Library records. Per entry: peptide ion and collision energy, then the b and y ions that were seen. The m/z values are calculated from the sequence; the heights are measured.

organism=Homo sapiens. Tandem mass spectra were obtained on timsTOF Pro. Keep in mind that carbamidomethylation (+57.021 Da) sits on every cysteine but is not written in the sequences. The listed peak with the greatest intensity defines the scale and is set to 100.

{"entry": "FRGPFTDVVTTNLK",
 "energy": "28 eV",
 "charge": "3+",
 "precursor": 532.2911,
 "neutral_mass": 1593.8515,
 "masses": [576.34, 605.32, 675.40, 774.47, 821.39, 920.46],
 "heights": [62, 43, 27, 60, 100, 38],
 "annotation": ["y5+", "b5+", "y6+", "y7+", "b7+", "b8+"]}

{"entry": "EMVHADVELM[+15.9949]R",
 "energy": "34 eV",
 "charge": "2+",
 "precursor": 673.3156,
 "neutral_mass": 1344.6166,
 "masses": [261.09, 564.28, 663.35, 683.28, 778.38, 782.35, 849.41, 911.39, 986.47, 1024.48, 1085.54],
 "heights": [50, 81, 96, 80, 67, 54, 100, 80, 82, 43, 24],
 "annotation": ["b2+", "y4+", "y5+", "b6+", "y6+", "b7+", "y7+", "b8+", "y8+", "b9+", "y9+"]}

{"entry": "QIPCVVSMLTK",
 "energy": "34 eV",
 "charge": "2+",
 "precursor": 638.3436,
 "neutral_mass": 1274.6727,
 "masses": [248.16, 492.29, 579.32, 678.39, 777.45, 1034.54, 1147.62],
 "heights": [100, 68, 69, 52, 26, 79, 52],
 "annotation": ["y2+", "y4+", "y5+", "y6+", "y7+", "y9+", "y10+"]}

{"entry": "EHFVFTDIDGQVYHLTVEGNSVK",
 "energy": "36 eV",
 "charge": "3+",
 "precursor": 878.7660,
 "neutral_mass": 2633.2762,
 "masses": [267.11, 414.18, 417.22, 495.24, 504.28, 513.25, 581.26, 623.82, 633.32, 660.31, 673.36, 761.36, 765.90, 776.36, 833.44, 844.89, 876.39, 901.43, 937.47, 946.52, 987.99, 1001.49, 1061.53, 1066.01, 1083.58, 1094.52, 1111.06, 1184.59, 1246.64, 1289.58],
 "heights": [65, 47, 7, 100, 54, 52, 70, 96, 42, 58, 78, 48, 54, 73, 53, 59, 33, 56, 69, 33, 53, 48, 44, 83, 48, 60, 49, 58, 39, 35],
 "annotation": ["b2+", "b3+", "y8++", "b8++", "y5+", "b4+", "b10++", "y11++", "y6+", "b5+", "y12++", "b6+", "y14++", "b13++", "y8+", "b14++", "b7+", "b15++", "y17++", "y9+", "y18++", "b17++", "y19++", "b18++", "y10+", "b19++", "y20++", "y21++", "y11+", "b11+"]}

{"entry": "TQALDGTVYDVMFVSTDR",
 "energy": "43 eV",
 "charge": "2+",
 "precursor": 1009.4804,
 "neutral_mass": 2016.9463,
 "masses": [478.23, 687.33, 786.40, 855.40, 1604.73],
 "heights": [33, 66, 60, 100, 40],
 "annotation": ["y4+", "b7+", "b8+", "y7+", "y14+"]}

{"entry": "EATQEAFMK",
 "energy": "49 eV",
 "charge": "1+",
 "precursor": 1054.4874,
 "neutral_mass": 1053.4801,
 "masses": [425.22, 496.26, 630.27, 753.36, 777.34],
 "heights": [73, 100, 63, 43, 67],
 "annotation": ["y3+", "y4+", "b6+", "y6+", "b7+"]}

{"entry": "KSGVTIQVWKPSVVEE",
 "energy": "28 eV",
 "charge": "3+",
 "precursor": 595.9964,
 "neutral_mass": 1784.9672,
 "masses": [586.36, 656.37, 705.91, 714.41, 755.44, 787.42, 813.48, 819.96, 973.50, 999.56],
 "heights": [67, 50, 100, 34, 71, 7, 49, 60, 46, 48],
 "annotation": ["b6+", "b12++", "b13++", "b7+", "b14++", "y7+", "b8+", "b15++", "y8+", "b9+"]}

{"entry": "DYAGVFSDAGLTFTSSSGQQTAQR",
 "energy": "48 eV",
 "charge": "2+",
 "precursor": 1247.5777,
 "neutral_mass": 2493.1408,
 "masses": [374.21, 407.16, 475.26, 506.22, 603.32, 653.29, 740.33, 788.40, 855.35, 875.43, 926.39, 1049.50, 1096.49, 1297.61, 1344.61, 1398.66],
 "heights": [81, 49, 25, 31, 63, 100, 34, 66, 30, 48, 17, 49, 47, 38, 29, 41],
 "annotation": ["y3+", "b4+", "y4+", "b5+", "y5+", "b6+", "b7+", "y7+", "b8+", "y8+", "b9+", "y10+", "b11+", "y12+", "b13+", "y13+"]}

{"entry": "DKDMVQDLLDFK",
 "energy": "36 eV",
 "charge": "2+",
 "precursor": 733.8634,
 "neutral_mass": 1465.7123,
 "masses": [359.16, 409.21, 589.27, 635.38, 717.32, 750.40, 878.46, 977.53, 1058.52, 1108.57, 1173.55],
 "heights": [81, 86, 74, 79, 91, 100, 65, 57, 60, 38, 26],
 "annotation": ["b3+", "y3+", "b5+", "y5+", "b6+", "y6+", "y7+", "y8+", "b9+", "y9+", "b10+"]}

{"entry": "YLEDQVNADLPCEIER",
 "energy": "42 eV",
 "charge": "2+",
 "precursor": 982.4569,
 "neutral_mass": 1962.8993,
 "masses": [546.29, 649.28, 706.32, 748.35, 803.37, 916.46, 933.43, 1031.48, 1102.52, 1161.54, 1216.56, 1443.69],
 "heights": [50, 49, 56, 78, 48, 100, 64, 19, 79, 13, 80, 17],
 "annotation": ["y4+", "b5+", "y5+", "b6+", "y6+", "y7+", "b8+", "y8+", "y9+", "b10+", "y10+", "y12+"]}

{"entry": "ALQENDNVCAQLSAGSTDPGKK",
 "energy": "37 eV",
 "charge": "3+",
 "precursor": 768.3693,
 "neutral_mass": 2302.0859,
 "masses": [275.21, 429.28, 645.36, 710.35, 732.39, 785.34, 789.41, 884.41, 931.44, 947.48, 995.96, 1044.44, 1115.48, 1188.62, 1243.54, 1259.66],
 "heights": [82, 34, 20, 72, 29, 69, 62, 20, 30, 20, 45, 25, 100, 24, 34, 5],
 "annotation": ["y2+", "y4+", "y6+", "y14++", "y7+", "b7+", "y8+", "b8+", "y18++", "y10+", "y19++", "b9+", "b10+", "y12+", "b11+", "y13+"]}

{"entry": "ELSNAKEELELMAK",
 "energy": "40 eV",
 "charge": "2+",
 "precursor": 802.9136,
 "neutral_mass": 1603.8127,
 "masses": [218.15, 349.19, 515.25, 643.34, 704.40, 772.38, 962.49, 1090.58, 1143.55, 1161.62, 1256.64, 1275.66],
 "heights": [83, 93, 41, 18, 60, 84, 64, 49, 20, 88, 33, 100],
 "annotation": ["y2+", "y3+", "b5+", "b6+", "y6+", "b7+", "y8+", "y9+", "b10+", "y10+", "b11+", "y11+"]}

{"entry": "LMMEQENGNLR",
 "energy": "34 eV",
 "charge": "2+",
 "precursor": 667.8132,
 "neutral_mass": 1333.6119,
 "masses": [376.17, 459.27, 573.31, 702.35, 830.41, 959.45, 1090.49],
 "heights": [69, 54, 92, 10, 70, 59, 100],
 "annotation": ["b3+", "y4+", "y5+", "y6+", "y7+", "y8+", "y9+"]}